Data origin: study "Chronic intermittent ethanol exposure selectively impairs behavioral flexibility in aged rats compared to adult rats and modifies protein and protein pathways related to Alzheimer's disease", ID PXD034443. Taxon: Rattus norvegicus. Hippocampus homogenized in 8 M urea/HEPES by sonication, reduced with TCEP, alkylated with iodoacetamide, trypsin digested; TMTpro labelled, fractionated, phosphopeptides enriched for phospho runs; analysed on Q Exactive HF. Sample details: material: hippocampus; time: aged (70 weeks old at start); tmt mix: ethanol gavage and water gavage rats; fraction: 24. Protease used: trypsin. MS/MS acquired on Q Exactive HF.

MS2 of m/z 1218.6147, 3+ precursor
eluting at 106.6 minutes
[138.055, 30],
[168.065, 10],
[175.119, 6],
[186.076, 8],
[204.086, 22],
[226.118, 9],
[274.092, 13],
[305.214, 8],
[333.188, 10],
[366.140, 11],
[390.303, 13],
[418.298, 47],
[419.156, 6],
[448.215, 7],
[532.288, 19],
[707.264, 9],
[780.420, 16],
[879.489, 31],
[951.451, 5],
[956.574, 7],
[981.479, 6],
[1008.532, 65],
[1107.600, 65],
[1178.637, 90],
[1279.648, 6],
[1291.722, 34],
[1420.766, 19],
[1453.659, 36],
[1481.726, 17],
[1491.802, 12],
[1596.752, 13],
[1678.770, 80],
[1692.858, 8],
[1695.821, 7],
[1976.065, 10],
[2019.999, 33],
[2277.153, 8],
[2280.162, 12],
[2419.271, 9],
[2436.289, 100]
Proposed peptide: [+304.2071]-FAEQVEVAIEALSANVPQPFEENEFIDASR
Assignment confidence: 90%
Elemental formula: C157[13C]7H250N38[15N]2O54
Precursor error: +0.0 ppm
Intensity explained: 55%
Bonds covered: 14 of 29
Measured neutral mass: 3652.822 Da
Labelled peaks:
y1 175.119
int(PQ) 226.118
whole tag 305.214
y3 333.188
y4 448.215
b4 780.420
b5 879.489
y8 951.451
b6 1008.532
b7 1107.600
b8 1178.637
b9 1291.722
b10 1420.766
y12 1453.659
b11 1491.802
y14 1678.770
b16 1976.065